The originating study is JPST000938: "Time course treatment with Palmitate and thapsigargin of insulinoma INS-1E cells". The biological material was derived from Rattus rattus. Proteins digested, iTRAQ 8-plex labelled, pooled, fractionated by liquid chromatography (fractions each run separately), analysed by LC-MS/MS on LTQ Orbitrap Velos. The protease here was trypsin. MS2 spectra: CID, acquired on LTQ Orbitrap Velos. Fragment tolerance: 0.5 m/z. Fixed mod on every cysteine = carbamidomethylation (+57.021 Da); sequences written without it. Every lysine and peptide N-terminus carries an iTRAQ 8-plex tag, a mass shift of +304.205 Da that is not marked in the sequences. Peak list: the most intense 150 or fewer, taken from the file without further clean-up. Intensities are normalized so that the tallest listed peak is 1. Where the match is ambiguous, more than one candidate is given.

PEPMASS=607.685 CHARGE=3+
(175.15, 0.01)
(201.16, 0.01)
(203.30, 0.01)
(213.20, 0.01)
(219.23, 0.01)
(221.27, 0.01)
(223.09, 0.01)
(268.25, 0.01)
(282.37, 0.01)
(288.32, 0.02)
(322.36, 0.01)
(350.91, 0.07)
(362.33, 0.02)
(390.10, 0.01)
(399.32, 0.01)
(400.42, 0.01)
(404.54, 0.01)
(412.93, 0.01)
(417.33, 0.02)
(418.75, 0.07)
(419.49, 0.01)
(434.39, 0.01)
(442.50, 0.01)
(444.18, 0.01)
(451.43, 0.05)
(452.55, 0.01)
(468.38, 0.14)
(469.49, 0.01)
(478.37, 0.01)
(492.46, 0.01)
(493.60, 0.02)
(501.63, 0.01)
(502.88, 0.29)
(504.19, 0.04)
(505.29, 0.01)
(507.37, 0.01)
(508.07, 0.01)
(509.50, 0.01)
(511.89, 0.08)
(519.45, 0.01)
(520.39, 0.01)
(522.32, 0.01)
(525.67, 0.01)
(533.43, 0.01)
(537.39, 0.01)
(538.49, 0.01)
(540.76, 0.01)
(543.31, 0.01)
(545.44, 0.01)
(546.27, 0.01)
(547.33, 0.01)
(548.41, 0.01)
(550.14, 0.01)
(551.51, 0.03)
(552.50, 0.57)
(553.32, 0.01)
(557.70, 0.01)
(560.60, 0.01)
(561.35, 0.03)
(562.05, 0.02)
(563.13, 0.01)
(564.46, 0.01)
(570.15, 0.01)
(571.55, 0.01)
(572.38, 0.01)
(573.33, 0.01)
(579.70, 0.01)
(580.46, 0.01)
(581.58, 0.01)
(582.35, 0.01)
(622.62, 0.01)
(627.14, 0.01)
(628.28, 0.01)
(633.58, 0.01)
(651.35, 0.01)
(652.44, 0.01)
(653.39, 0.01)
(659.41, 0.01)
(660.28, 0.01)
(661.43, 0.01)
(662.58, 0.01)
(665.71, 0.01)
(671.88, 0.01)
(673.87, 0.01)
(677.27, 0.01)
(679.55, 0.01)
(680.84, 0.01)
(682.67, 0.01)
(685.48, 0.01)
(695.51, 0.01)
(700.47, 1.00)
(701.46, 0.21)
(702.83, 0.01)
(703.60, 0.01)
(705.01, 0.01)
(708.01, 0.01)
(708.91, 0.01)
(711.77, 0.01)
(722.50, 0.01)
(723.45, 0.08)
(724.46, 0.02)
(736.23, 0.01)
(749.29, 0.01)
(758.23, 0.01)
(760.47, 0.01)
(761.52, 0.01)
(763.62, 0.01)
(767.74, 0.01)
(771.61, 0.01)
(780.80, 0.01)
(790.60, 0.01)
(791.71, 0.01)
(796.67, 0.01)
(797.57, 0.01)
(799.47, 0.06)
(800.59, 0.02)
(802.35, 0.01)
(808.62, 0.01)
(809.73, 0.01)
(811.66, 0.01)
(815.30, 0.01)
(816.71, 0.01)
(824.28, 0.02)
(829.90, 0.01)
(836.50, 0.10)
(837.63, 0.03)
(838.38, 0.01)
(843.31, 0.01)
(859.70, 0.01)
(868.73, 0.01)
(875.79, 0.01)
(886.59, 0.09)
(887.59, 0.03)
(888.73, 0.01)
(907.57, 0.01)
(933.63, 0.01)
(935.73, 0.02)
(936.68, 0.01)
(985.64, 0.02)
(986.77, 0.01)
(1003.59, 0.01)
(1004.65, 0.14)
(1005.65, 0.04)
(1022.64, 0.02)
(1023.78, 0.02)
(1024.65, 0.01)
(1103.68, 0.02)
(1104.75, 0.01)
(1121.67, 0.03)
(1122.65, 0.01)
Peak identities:
504.19,y4
700.47,y6
350.91,y6^2
799.47,y7
886.59,y8
985.64,y9
493.60,y9^2
723.45,b4
362.33,b4^2
836.50,b5
418.75,b5^2
468.38,b6^2
1022.64,b7
511.89,b7^2
1121.67,b8
561.35,b8^2
824.28,b13^2
1004.65,b7-H2O
502.88,b7-H2O^2
1103.68,b8-H2O
552.50,b8-H2O^2
701.46,y6+i
724.46,b4+i
800.59,y7+i
837.63,b5+i
887.59,y8+i
986.77,y9+i
1005.65,b7-H2O+i
1023.78,b7+i
1104.75,b8-H2O+i
1122.65,b8+i
Proposed sequence: EAFAIVSVPVSEIR
Certainty: very strong, 99%
Modified residues: only the fixed ones
Formula: C76[13C]7H137N20[15N]O24
Calculated monoisotopic mass: 1820.0351 Da
Source protein: Inositol 1,4,5-trisphosphate-gated calcium channel ITPR3 (Itpr3, Q63269)
Observed mass: 1820.033 Da
Order not shown by the fragments: E1-A4, P9-V10, S11-I13